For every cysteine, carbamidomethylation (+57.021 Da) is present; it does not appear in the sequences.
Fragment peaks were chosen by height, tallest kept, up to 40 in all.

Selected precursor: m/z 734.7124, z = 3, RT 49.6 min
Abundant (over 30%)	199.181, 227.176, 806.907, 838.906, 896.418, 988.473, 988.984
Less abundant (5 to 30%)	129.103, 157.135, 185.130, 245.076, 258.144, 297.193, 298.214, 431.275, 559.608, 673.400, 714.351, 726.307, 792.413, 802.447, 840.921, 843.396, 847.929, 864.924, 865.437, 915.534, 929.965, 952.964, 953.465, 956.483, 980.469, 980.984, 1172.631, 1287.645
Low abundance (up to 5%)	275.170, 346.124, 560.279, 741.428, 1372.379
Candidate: LLALDPMM(+15.99)EQEIEEIRQK
Probability correct: 50%
Next best: LLALDPM(+15.99)MEQEIEEIRQK [45%]
Protein: Serine/threonine-protein kinase 4 (STK4, Q13043) | Location: 448-465 | Organism: Homo sapiens
Peaks accounted for under the best match: y2 275.170, y3 431.275, y5 673.400, y6 802.447, y7 915.534, y9 1172.631, y13^2+ 838.906, y14^2+ 896.418, y15^2+ 952.964, y16^2+ 988.473, b2 227.176, b3 298.214, y1-H2O 129.103, y2-NH3 258.144, y13-CH4SO^2+ 806.907, y16-CH4SO^2+ 956.483, a2 199.181, internal LA-CO 157.135, internal LA 185.130, y15^2+ isotope 953.465

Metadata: This sample is of Homo sapiens origin. Digest: trypsin. Fragmentation used: HCD.